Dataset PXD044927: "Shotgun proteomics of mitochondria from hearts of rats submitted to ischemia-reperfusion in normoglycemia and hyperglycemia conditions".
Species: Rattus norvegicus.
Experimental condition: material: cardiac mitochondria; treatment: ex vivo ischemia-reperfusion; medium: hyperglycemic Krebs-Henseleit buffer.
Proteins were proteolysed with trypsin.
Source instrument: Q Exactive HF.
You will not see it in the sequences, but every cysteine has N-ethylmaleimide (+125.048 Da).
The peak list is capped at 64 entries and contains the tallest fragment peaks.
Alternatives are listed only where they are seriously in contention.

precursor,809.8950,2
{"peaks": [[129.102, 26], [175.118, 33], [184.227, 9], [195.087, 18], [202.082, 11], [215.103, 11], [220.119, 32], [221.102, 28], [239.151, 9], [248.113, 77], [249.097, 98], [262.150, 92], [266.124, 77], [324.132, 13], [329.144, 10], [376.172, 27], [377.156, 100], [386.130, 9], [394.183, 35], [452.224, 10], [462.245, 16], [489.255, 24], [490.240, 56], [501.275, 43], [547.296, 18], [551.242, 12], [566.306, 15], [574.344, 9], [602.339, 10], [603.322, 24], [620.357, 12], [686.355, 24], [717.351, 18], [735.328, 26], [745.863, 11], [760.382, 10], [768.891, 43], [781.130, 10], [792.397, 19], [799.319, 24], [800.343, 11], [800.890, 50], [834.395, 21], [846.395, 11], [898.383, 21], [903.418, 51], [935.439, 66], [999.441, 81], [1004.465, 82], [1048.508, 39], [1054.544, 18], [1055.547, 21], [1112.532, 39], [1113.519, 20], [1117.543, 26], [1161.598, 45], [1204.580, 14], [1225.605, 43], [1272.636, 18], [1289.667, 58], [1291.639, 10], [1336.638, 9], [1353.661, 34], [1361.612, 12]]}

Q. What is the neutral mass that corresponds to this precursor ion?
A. 1617.775 Da = 2 × (m/z − 1.00728).

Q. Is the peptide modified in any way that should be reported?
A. Yes. The peptide carries the following: oxidation on M9.

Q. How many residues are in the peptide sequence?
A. A total of 14 residues.

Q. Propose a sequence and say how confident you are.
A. QHQLITVTM(ox)SSDSR
Chance of being right: 99%

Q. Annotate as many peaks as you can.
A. 175.118 [y1], 248.113 [b2-18], 249.097 [b2-17], 262.150 [y2], 266.124 [b2], 376.172 [b3-18], 377.156 [b3-17], 394.183 [b3], 489.255 [b4-18], 490.240 [b4-17], 551.242 [y5], 602.339 [b5-18], 603.322 [b5-17], 620.357 [b5], 735.328 [y7-64], 745.863 [y13^2+], 799.319 [y7], 800.890 [prec-18^2+], 834.395 [y8-64], 898.383 [y8], 935.439 [y9-64], 999.441 [y9], 1112.532 [y10], 1225.605 [y11], 1289.667 [y12-64], 1336.638 [y12-17], 1353.661 [y12]
Likely co-fragmented peptide: VDNSSLTGESEPQTR, 2+, precursor 810.38. Ions: 215.103 [b2], 329.144 [b3], 501.275 [y4], 717.351 [y6], 846.395 [y7], 903.418 [y8], 1004.465 [y9], 1117.543 [y10], 1204.580 [y11]